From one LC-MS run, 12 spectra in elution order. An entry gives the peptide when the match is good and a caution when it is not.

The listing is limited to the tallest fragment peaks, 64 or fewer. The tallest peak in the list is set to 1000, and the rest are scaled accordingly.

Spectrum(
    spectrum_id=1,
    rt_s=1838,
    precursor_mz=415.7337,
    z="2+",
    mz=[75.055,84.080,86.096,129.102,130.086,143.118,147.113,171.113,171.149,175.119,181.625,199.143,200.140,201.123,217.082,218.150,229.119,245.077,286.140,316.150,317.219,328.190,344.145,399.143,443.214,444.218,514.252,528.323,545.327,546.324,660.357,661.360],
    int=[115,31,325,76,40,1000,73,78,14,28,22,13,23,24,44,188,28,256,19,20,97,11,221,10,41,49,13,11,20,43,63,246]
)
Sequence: LGDLDGIK
Confidence in the match: 0.45
Competing matches: none found
Fragment ions: immonium K-NH3 = 84.08, immonium L/I = 86.10, y1-H2O = 129.10, y1-NH3 = 130.09, a2 = 143.12, y1 = 147.11, b2 = 171.11, internal-DL-CO = 201.12, internal-DL = 229.12, b3 = 286.14, y3 = 317.22, internal-DLD = 344.15, b5 = 514.25, y5 = 545.33, y6 = 660.36

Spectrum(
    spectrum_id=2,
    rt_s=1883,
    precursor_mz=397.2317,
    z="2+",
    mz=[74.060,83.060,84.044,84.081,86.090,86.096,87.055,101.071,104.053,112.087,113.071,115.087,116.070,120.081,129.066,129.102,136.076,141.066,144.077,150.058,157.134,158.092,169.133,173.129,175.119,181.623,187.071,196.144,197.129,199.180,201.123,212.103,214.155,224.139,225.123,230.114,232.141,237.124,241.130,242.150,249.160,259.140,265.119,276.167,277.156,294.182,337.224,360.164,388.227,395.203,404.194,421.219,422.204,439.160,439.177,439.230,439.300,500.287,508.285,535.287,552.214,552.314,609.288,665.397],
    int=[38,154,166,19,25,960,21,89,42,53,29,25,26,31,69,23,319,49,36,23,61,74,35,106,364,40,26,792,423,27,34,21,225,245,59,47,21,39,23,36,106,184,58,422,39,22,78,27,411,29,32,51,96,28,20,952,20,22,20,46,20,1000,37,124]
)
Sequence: AGILYTR
Confidence in the match: 0.25
Competing matches: AGIYLTR 0.05
Two adjacent residues could be the other way round.
Fragment ions under the best match: immonium T = 74.06, immonium L/I = 86.10, a2 = 101.07, immonium R-NH3 = 112.09, b2 = 129.07, immonium Y = 136.08, y1-NH3 = 158.09, y1 = 175.12, a3 = 214.16, b3-H2O = 224.14, internal-YT-CO = 237.12, b3 = 242.15, internal-LY-CO = 249.16, y2-NH3 = 259.14, internal-YT = 265.12, y2 = 276.17, internal-LY = 277.16, b4-H2O = 337.22, p-H2O^2+ = 388.23, y3-H2O = 421.22, y3-NH3 = 422.20, y3 = 439.23, b5-H2O = 500.29, y4-NH3 = 535.29, y4 = 552.31, y5 = 665.40

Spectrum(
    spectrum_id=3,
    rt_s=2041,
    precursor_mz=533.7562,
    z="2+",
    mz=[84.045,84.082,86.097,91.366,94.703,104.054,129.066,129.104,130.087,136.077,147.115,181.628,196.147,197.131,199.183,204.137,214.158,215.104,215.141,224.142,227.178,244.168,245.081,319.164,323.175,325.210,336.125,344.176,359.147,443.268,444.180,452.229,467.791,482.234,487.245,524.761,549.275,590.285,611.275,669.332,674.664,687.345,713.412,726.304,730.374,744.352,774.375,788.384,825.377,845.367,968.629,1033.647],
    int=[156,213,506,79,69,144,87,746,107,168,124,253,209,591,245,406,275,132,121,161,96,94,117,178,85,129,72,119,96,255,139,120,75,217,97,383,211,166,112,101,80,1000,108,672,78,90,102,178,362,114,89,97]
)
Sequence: QLVDEYDGK
Confidence in the match: 0.99
Competing matches: none found
Fragment ions: immonium E-H2O = 84.05, immonium K-NH3 = 84.08, immonium L/I = 86.10, y1-H2O = 129.10, y1-NH3 = 130.09, immonium Y = 136.08, y1 = 147.12, y2 = 204.14, a2 = 214.16, b2-H2O = 224.14, y3 = 319.16, internal-YDG = 336.13, y4 = 482.23, p-H2O^2+ = 524.76, y5 = 611.28, y6 = 726.30, y7 = 825.38

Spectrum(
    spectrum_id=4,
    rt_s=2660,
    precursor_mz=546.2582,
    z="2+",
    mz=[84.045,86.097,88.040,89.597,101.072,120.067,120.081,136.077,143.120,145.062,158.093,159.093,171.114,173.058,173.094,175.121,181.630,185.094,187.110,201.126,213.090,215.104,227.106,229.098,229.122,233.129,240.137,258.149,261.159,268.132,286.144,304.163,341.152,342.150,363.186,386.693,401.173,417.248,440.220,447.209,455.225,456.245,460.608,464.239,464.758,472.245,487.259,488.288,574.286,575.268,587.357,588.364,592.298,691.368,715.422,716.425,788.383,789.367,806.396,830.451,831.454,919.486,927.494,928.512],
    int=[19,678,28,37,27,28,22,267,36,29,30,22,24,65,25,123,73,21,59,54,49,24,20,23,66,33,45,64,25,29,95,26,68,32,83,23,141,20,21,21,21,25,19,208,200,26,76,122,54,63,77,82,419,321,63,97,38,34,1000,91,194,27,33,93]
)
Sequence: DGIDVQTGMR
Confidence in the match: 0.95
Competing matches: none found
Fragment ions: immonium Q-NH3 = 84.05, immonium L/I = 86.10, a1 = 88.04, immonium Q = 101.07, internal-GI-CO = 143.12, a2 = 145.06, y1-NH3 = 158.09, internal-GI = 171.11, b2 = 173.06, y1 = 175.12, internal-DV-CO = 187.11, internal-ID-CO = 201.13, internal-DV = 215.10, internal-ID = 229.12, a3 = 258.15, b3-H2O = 268.13, b3 = 286.14, y3 = 363.19, b4 = 401.17, y4-NH3 = 447.21, y4 = 464.24, y5-H2O = 574.29, y5-NH3 = 575.27, y5 = 592.30, y6 = 691.37, y7-H2O = 788.38, y7-NH3 = 789.37, y7 = 806.40, y8 = 919.49

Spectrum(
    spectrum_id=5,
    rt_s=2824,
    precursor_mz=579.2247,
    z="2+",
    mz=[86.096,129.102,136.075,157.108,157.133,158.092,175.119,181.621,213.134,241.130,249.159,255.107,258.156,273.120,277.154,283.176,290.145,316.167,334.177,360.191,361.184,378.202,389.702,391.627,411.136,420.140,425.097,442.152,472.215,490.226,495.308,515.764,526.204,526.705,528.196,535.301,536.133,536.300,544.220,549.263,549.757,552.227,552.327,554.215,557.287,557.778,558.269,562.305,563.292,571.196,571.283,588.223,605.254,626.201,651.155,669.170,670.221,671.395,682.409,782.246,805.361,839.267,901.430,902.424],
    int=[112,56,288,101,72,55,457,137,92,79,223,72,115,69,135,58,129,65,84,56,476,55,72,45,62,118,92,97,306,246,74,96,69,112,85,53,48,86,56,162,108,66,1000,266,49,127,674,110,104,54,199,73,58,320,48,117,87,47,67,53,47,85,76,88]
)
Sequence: unknown

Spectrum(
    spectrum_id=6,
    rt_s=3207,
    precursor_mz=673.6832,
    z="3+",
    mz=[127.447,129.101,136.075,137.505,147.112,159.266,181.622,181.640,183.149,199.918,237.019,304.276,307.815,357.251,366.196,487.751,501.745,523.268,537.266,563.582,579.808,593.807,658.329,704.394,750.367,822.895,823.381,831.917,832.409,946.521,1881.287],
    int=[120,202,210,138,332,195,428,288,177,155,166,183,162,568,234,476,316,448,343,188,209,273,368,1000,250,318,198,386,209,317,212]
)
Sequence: unassigned

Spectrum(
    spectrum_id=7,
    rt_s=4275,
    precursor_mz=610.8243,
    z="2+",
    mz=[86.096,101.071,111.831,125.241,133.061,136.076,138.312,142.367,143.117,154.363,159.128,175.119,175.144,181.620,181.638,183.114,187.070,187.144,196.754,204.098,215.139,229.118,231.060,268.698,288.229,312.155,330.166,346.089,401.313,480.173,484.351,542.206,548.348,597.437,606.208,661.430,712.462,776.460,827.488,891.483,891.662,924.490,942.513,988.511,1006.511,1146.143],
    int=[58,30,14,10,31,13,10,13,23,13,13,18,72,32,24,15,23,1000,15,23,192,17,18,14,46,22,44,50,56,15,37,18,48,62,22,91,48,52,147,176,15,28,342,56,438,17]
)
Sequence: unknown

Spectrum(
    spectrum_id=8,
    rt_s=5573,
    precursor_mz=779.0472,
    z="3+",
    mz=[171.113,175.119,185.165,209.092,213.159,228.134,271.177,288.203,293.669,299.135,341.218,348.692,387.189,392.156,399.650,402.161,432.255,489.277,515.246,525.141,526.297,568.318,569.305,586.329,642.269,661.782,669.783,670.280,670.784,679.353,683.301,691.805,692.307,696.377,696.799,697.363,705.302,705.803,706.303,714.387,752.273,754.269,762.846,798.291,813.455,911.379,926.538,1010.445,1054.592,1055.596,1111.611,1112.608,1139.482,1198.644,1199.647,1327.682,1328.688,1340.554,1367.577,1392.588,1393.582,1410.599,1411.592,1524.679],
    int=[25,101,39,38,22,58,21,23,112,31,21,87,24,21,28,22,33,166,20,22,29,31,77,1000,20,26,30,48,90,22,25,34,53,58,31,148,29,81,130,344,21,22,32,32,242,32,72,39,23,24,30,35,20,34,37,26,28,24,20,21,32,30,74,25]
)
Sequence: none found

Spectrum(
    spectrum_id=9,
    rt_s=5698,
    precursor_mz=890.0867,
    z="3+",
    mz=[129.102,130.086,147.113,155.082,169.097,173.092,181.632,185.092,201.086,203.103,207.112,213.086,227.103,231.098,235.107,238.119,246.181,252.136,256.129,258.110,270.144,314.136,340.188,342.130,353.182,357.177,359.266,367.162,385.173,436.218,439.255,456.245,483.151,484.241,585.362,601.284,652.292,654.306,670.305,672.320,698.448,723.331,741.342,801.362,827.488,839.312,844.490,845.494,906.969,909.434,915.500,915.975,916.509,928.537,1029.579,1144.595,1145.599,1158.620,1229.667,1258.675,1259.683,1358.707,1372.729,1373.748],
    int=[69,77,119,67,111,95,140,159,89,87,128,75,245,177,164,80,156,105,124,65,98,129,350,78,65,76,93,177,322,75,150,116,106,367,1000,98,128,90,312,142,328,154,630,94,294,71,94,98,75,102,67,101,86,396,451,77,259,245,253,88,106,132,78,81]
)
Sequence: none found

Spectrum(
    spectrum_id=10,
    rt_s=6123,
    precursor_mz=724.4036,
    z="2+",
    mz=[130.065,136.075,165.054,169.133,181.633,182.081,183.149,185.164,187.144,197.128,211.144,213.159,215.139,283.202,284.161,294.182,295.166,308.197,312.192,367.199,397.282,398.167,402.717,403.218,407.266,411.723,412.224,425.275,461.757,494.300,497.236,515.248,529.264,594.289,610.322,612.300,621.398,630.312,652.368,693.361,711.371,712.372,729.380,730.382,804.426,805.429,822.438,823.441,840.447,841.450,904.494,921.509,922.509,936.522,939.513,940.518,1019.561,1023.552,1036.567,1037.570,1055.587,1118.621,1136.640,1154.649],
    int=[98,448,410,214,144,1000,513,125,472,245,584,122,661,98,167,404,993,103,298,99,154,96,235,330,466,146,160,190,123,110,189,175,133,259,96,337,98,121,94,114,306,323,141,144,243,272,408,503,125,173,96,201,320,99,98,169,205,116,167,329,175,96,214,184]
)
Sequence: none found

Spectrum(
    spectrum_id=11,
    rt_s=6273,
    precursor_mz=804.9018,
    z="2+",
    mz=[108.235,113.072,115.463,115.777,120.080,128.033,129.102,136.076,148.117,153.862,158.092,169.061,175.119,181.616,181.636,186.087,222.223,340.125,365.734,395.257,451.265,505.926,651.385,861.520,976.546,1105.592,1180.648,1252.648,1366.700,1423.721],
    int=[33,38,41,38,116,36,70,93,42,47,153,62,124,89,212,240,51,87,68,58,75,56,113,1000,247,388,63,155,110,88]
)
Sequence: not identified

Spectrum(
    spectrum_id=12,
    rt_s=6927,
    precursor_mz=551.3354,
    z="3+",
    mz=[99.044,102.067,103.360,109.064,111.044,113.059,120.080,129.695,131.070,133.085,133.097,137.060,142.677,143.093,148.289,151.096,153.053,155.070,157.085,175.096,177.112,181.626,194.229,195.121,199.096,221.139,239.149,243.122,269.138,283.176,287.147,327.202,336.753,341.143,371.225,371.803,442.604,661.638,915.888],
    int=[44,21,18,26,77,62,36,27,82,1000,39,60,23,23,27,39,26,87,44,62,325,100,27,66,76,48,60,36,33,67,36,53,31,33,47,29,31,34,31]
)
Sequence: no peptide assigned

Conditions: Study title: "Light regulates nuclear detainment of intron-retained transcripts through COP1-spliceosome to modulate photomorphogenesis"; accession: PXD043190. Biological source: Arabidopsis thaliana. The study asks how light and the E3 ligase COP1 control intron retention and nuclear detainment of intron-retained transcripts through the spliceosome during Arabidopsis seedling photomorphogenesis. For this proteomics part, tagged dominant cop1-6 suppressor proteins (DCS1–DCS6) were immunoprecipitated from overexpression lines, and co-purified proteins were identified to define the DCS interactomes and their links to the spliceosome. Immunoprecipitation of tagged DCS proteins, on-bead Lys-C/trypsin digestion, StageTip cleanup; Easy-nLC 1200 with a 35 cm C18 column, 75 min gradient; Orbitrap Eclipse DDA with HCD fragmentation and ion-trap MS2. Experimental condition: genotype: DCS2 overexpression (YFP tag); treatment: immunoprecipitation bait DCS2 (YFP tag). Protein cleavage by trypsin. The technique used to fragment the peptides was HCD.